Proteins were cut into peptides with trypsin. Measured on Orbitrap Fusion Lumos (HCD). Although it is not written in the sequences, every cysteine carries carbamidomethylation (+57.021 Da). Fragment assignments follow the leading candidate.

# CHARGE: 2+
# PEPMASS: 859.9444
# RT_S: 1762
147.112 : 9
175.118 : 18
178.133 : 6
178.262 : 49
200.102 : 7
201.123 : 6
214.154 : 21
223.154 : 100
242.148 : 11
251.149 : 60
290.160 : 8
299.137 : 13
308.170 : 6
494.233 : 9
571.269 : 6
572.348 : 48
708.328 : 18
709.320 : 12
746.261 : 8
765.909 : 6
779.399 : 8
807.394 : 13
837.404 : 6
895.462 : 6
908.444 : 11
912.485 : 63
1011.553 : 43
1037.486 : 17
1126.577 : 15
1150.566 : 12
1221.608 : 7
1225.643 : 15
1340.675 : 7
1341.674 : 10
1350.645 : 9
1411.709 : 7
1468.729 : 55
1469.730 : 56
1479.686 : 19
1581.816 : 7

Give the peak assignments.
175.118	y1
223.154	a2
242.148	IGA internal
251.149	b2
290.160	b3-H2O
308.170	b3
494.233	b5
572.348	y6
708.328	b7
779.399	a8
807.394	b8
895.462	y10-NH3
912.485	y10
1011.553	y11
1126.577	y12
1225.643	y13
1340.675	y14
1341.674	y14 13C
1411.709	y15
1468.729	y16
1469.730	y16 13C
1581.816	y17

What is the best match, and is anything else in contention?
{"HIGADVDVPAGDIGVGAR": "firm, 99%"}